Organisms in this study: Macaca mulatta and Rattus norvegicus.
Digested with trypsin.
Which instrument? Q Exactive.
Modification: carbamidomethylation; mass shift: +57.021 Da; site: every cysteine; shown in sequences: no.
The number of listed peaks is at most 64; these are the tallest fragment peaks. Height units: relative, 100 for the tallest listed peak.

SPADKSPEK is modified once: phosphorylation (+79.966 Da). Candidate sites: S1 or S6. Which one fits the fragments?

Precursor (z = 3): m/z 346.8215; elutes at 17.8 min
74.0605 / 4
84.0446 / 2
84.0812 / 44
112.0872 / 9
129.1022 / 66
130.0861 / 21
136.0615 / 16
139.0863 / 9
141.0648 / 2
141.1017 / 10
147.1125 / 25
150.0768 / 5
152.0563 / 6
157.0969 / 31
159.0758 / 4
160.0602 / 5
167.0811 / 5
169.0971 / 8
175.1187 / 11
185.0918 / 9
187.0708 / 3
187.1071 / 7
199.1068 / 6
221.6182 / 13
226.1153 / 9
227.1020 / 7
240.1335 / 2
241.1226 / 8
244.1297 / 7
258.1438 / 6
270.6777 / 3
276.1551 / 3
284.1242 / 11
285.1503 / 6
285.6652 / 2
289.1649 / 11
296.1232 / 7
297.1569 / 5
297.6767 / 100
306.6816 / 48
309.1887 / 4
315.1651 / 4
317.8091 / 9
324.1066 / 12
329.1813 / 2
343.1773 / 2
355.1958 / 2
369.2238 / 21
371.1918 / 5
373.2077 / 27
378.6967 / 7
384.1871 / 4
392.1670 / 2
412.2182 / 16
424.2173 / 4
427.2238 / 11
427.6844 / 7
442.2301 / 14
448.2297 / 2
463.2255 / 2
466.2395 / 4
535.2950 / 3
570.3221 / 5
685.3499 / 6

Placement on S6 fits b2 at 185.0918, y6^2+ at 392.1670 and y7^2+ at 427.6844; placement on S1 does not. The modification lies on S6, hence SPADKS[+79.9663]PEK.

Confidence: very strong, 99%
What each peak is: y1^2+ = 74.0605 | Imm-E-H2O = 84.0446 | Imm-K-NH3 = 84.0812 | y1-H2O = 129.1022 | y1-NH3 = 130.0861 | y1 = 147.1125 | a2 = 157.0969 | b2-H2O = 167.0811 | b2 = 185.0918 | y3^2+ = 187.1071 | y4-H3PO4^2+ = 221.6182 | b5-H2O^2+ = 241.1226 | y2-H2O = 258.1438 | y2 = 276.1551 | internal-PAD = 284.1242 | y5-H3PO4^2+ = 285.6652 | internal-ADK = 315.1651 | y8^3+ = 317.8091 | y6-H3PO4^2+ = 343.1773 | y3-H2O = 355.1958 | y3 = 373.2077 | y7-H3PO4^2+ = 378.6967 | y6^2+ = 392.1670 | internal-PADK = 412.2182 | y8-H3PO4^2+ = 427.2238 | y7^2+ = 427.6844 | y4-H3PO4 = 442.2301 | y5-H3PO4 = 570.3221 | y6-H3PO4 = 685.3499